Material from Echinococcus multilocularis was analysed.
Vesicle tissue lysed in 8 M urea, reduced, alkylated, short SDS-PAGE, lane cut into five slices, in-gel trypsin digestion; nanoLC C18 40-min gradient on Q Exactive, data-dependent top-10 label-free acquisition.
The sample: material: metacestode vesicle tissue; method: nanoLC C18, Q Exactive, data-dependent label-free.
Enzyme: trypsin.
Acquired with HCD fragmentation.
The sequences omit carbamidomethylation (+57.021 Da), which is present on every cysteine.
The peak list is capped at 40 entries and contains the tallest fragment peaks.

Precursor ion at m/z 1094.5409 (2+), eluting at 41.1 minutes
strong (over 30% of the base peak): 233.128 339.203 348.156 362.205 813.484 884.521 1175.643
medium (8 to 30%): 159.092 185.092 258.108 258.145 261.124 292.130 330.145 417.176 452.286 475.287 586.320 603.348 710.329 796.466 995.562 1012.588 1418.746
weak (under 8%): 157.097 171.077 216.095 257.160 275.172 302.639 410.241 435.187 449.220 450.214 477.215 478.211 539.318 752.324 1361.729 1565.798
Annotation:
157.10 → internal SP-CO
159.09 → imm(W)
171.08 → b2-H2O
185.09 → internal SP
233.13 → internal PY-CO
257.16 → y2-H2O
258.11 → b3-H2O
258.15 → y2-NH3
261.12 → internal PY
275.17 → y2
292.13 → internal YQ
330.15 → internal SPY-H2O
339.20 → internal PLQ
348.16 → internal SPY
362.21 → y3
410.24 → internal QAPL
435.19 → internal SSPY
452.29 → internal PLQL
475.29 → y4
478.21 → internal WYQ
539.32 → internal PLQLS
586.32 → y5-NH3
603.35 → y5
752.32 → b7-H2O
813.48 → y7
884.52 → y8
995.56 → y9-NH3
1012.59 → y9
1175.64 → y10
1361.73 → y11
1418.75 → y12
Best candidate: TSSPYSFGWYQAPLQLSQK (0.99)
Modifications: none | Chemical formula: C102H146N24O30 | Bonds covered: 10 of 18 | Protein match: Galactose-1-phosphate uridylyltransferase (EmuJ_000689300, A0A068Y818) | Protein positions: 299-317 | Organism: Echinococcus multilocularis | Precursor neutral mass: 2187.067 Da | Residues the ladder does not order: T1-F7, P13-L14, Q18-K19